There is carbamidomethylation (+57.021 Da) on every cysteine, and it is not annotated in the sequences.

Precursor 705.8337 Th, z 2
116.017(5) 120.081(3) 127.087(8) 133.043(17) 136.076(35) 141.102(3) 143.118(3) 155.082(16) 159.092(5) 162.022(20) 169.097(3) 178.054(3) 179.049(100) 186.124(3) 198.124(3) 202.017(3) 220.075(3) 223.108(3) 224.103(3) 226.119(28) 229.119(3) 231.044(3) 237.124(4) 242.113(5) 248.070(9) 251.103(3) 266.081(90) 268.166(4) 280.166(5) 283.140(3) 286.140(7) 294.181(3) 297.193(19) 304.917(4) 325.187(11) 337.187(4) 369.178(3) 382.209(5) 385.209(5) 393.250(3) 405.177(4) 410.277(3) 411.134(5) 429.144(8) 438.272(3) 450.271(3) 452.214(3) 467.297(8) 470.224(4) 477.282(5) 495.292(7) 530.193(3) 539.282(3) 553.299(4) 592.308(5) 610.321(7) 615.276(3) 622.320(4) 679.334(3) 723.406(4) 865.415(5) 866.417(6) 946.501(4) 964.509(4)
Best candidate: GPAVGIDLGTTYSC
Confidence: 0.99
Other candidates: -
Elemental formula: C60H95N15O22S
Calculated mass: 1409.6497 Da
Matched intensity: 77%
Bonds covered: 11 of 13
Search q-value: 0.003
Source protein: Heat shock cognate 71 kDa protein (HSPA8, P11142)
Location: 4-17
Specificity: one end was not made by the enzyme
Peak identities: 127.087 = a2, 133.043 = C(cam) immonium, 136.076 = Y immonium, 141.102 = int PA-CO, 155.082 = b2, 169.097 = int PA, 179.049 = y1, 198.124 = a3, 223.108 = int YS-CO, 226.119 = b3, 229.119 = int ID, 248.070 = y2-H2O, 251.103 = int YS, 266.081 = y2, 268.166 = int PAV, 286.140 = int GID, 297.193 = a4, 325.187 = b4, 382.209 = b5, 385.209 = int VGID, 411.134 = y3-H2O, 429.144 = y3, 438.272 = int PAVGI, 467.297 = a6, 477.282 = b6-H2O, 495.292 = b6, 530.193 = y4, 553.299 = int PAVGID, 592.308 = b7-H2O, 610.321 = b7, 723.406 = b8, 964.509 = b11-H2O

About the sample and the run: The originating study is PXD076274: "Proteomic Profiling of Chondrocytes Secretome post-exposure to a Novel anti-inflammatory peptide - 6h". The biological material was derived from Homo sapiens. Sample conditions: strain: SW1353. The proteins were cleaved with trypsin. Spectra were acquired on Q Exactive HF.